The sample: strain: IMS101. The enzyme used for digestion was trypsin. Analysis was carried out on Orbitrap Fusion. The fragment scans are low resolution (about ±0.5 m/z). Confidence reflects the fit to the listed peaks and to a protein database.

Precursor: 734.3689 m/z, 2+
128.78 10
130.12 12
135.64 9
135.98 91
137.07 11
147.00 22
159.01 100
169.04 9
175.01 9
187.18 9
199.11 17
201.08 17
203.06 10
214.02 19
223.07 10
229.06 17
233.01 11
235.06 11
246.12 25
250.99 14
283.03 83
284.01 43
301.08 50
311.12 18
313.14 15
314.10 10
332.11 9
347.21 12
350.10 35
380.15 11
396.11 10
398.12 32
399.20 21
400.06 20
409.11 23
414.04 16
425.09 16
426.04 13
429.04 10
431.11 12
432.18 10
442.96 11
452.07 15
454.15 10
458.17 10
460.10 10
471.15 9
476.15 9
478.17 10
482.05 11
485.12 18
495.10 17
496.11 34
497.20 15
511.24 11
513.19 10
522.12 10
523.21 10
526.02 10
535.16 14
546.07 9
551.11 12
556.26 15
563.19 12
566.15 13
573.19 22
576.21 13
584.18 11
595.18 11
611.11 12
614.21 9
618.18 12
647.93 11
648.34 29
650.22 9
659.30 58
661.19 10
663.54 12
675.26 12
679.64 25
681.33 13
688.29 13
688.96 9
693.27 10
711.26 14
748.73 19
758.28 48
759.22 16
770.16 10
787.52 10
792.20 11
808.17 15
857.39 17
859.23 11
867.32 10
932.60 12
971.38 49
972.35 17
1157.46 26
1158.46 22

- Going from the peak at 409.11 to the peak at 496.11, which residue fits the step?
  The spacing comes out at 87.00. That corresponds to serine (S), residue mass 87.03.

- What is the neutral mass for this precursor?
  1466.723 Da; that is (m/z − 1.00728) times 2.

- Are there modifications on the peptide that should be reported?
  No, none to report.

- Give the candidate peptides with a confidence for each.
  FYWNVVYSYVK, probability 99%

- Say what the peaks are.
    147.00 y1+
  246.12 y2+
  409.11 y3+
  496.11 y4+
  659.30 y5+
  758.28 y6+
  857.39 y7+
  971.38 y8+
  1157.46 y9+
  311.12 b2+
  611.11 b4+
  229.06 y2-NH3+
  478.17 y4-H2O+
  283.03 a2+
  135.98 imm(Y)
  159.01 imm(W)
  759.22 y6+ iso1
  1158.46 y9+ iso1